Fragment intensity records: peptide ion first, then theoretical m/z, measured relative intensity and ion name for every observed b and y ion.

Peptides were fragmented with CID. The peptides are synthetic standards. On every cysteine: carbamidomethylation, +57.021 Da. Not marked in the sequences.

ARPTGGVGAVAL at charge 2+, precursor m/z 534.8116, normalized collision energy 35
203.139=10 [y2]
228.146=3 [b2]
302.207=2 [y3]
384.212=12 [b9^2]
430.266=2 [y5]
433.746=55 [b10^2]
469.264=100 [b11^2]
639.357=6 [b7]
696.379=2 [b8]
767.416=14 [b9]
841.478=6 [y10]
866.484=27 [b10]
937.521=3 [b11]

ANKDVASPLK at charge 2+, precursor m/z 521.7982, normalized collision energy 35
260.197=2 [y2]
314.182=18 [b3]
357.250=32 [y3]
429.209=15 [b4]
444.282=30 [y4]
486.280=22 [y9^2]
515.319=13 [y5]
528.278=4 [b5]
599.315=14 [b6]
614.387=24 [y6]
686.347=18 [b7]
729.414=100 [y7]
783.400=1 [b8]
896.484=10 [b9]

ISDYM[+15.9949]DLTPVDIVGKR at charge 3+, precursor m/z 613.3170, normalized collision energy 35
201.123=4 [b2]
286.698=1 [y5^2]
316.150=3 [b3]
360.235=2 [y3]
442.272=15 [y8^2]
459.304=3 [y4]
479.214=2 [b4]
492.795=10 [y9^2]
549.338=5 [y10^2]
572.388=3 [y5]
606.851=1 [y11^2]
626.249=2 [b5]
680.369=16 [y12^2]
687.415=4 [y6]
741.276=3 [b6]
761.900=28 [y13^2]
819.414=100 [y14^2]
854.360=13 [b7]
862.930=84 [y15^2]
883.536=9 [y8]
955.408=2 [b8]
984.584=2 [y9]

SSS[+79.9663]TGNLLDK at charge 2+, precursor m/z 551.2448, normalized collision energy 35
175.071=37 [b2]
262.140=62 [y2]
301.679=2 [y5^2]
330.190=2 [y6^2]
342.070=13 [b3]
375.224=65 [y3]
380.714=8 [y7^2]
443.117=2 [b4]
464.213=17 [y8^2]
488.308=53 [y4]
500.139=9 [b5]
507.729=16 [y9^2]
602.351=31 [y5]
614.182=8 [b6]
659.372=100 [y6]
727.266=11 [b7]
760.420=41 [y7]
840.350=15 [b8]
927.418=86 [y8]
955.377=21 [b9]

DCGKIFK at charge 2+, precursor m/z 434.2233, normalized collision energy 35
147.113=7 [y1]
276.065=16 [b2]
294.181=14 [y2]
333.086=2 [b3]
361.171=1 [b6^2]
376.710=100 [y6^2]
407.265=13 [y3]
461.181=4 [b4]
535.360=3 [y4]
574.265=22 [b5]
592.382=45 [y5]
721.334=16 [b6]

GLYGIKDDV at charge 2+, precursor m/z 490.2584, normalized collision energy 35
171.113=8 [b2]
233.113=2 [y2]
334.176=16 [b3]
348.140=1 [y3]
391.198=10 [b4]
405.206=100 [y7^2]
431.719=9 [b8^2]
461.748=2 [y8^2]
476.235=34 [y4]
504.282=16 [b5]
589.319=15 [y5]
632.377=1 [b6]
646.341=56 [y6]
747.404=3 [b7]
809.404=53 [y7]
862.430=18 [b8]

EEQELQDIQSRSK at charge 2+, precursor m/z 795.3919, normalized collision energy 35
259.092=7 [b2]
387.151=7 [b3]
390.246=15 [y3]
477.278=41 [y4]
481.257=11 [y8^2]
516.194=11 [b4]
537.799=11 [y9^2]
602.320=11 [y10^2]
605.337=56 [y5]
629.278=22 [b5]
666.349=44 [y11^2]
678.823=4 [b11^2]
718.421=100 [y6]
722.339=15 [b12^2]
730.871=96 [y12^2]
757.336=15 [b6]
833.448=74 [y7]
872.363=22 [b7]
961.506=78 [y8]
985.447=15 [b8]
1074.590=70 [y9]
1113.506=7 [b9]
1203.633=22 [y10]
1356.639=15 [b11]
1443.671=11 [b12]

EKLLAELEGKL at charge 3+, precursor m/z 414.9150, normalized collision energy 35
129.576=3 [b2^2]
132.102=5 [y1]
186.118=8 [b3^2]
223.634=4 [y4^2]
242.660=10 [b4^2]
258.145=4 [b2]
260.197=3 [y2]
278.179=17 [b5^2]
280.176=77 [y5^2]
317.218=81 [y3]
342.700=47 [b6^2]
344.697=11 [y6^2]
371.229=25 [b3]
380.216=13 [y7^2]
399.242=59 [b7^2]
436.758=2 [y8^2]
446.261=100 [y4]
463.763=83 [b8^2]
484.313=33 [b4]
492.274=12 [b9^2]
493.300=3 [y9^2]
555.350=36 [b5]
556.322=57 [b10^2]
557.348=52 [y10^2]
559.345=50 [y5]
684.393=76 [b6]
688.388=6 [y6]
797.477=9 [b7]

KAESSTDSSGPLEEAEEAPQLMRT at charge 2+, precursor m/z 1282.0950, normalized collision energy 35
407.207=7 [y3]
503.246=3 [b5]
520.291=6 [y4]
580.775=1 [b12^2]
604.294=3 [b6]
645.296=2 [b13^2]
648.350=2 [y5]
702.327=9 [y12^2]
709.818=2 [b14^2]
719.321=42 [b7]
745.403=100 [y6]
758.869=3 [y13^2]
806.353=4 [b8]
807.396=3 [y14^2]
816.440=78 [y7]
835.906=4 [y15^2]
874.379=3 [b17^2]
879.422=2 [y16^2]
893.385=11 [b9]
922.938=2 [y17^2]
945.482=44 [y8]
950.406=8 [b10]
958.424=5 [b19^2]
1022.453=1 [b20^2]
1047.459=4 [b11]
1074.525=31 [y9]
1078.995=4 [b21^2]
1118.008=6 [y21^2]
1144.515=5 [b22^2]
1145.562=54 [y10]
1160.543=13 [b12]
1182.529=4 [y22^2]
1218.048=26 [y23^2]
1222.566=37 [b23^2]
1274.604=6 [y11]
1289.586=4 [b13]
1403.647=23 [y12]
1418.628=21 [b14]
1489.665=19 [b15]
1516.731=4 [y13]
1613.784=38 [y14]
1618.708=17 [b16]
1670.805=47 [y15]
1747.750=35 [b17]
1757.837=30 [y16]
1818.788=62 [b18]
1844.870=82 [y17]
1915.840=3 [b19]
1959.896=11 [y18]

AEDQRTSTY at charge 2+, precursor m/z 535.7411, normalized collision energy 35
182.081=19 [y1]
201.087=16 [b2]
283.129=26 [y2]
300.640=2 [b5^2]
370.161=15 [y3]
435.701=62 [y7^2]
444.173=7 [b4]
445.204=100 [b8^2]
471.209=37 [y4]
500.223=41 [y8^2]
600.274=37 [b5]
701.321=52 [b6]
755.368=11 [y6]
788.353=29 [b7]
870.395=79 [y7]
889.401=55 [b8]

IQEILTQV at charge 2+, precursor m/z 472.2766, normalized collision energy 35
242.150=10 [b2]
246.145=24 [y2]
347.193=68 [y3]
371.193=26 [b3]
460.277=42 [y4]
484.277=42 [b4]
573.361=21 [y5]
597.361=100 [b5]
698.408=47 [b6]
702.403=9 [y6]
826.467=80 [b7]
830.462=2 [y7]

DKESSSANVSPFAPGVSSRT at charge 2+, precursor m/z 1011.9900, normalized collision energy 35
363.199=1 [y3]
373.172=2 [b3]
450.231=8 [y4]
460.204=2 [b4]
547.236=2 [b5]
549.299=2 [y5]
602.820=3 [y12^2]
606.321=2 [y6]
634.268=2 [b6]
703.373=100 [y7]
705.305=6 [b7]
709.333=1 [b14^2]
774.410=24 [y8]
819.348=5 [b8]
890.429=5 [y18^2]
918.416=23 [b9]
921.479=4 [y9]
952.461=13 [b19^2]
954.477=36 [y19^2]
1018.532=62 [y10]
1105.564=90 [y11]
1204.632=15 [y12]
1249.570=10 [b12]
1318.675=20 [y13]
1320.607=42 [b13]
1389.712=10 [y14]
1476.744=8 [y15]
1563.776=5 [y16]
1573.749=8 [b16]
1650.808=7 [y17]
1660.781=1 [b17]
1779.851=2 [y18]

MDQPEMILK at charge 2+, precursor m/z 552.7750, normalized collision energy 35
247.075=10 [b2]
260.197=10 [y2]
373.281=6 [y3]
375.133=29 [b3]
429.741=12 [y7^2]
472.186=2 [b4]
487.255=4 [y8^2]
504.321=9 [y4]
601.229=2 [b5]
633.364=4 [y5]
730.417=100 [y6]
845.353=6 [b7]
858.475=17 [y7]
958.437=6 [b8]
973.502=13 [y8]

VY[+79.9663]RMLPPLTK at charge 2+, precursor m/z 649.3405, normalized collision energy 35
248.160=7 [y2]
343.105=2 [b2]
361.245=2 [y3]
420.696=4 [b6^2]
458.297=10 [y4]
469.222=4 [b7^2]
478.292=2 [y8^2]
499.206=6 [b3]
525.764=3 [b8^2]
555.350=94 [y5]
576.288=8 [b9^2]
599.806=7 [y9^2]
630.247=8 [b4]
668.434=3 [y6]
743.331=100 [b5]
799.475=4 [y7]
840.384=9 [b6]
937.437=1 [b7]
955.576=1 [y8]
1050.521=18 [b8]
1151.568=2 [b9]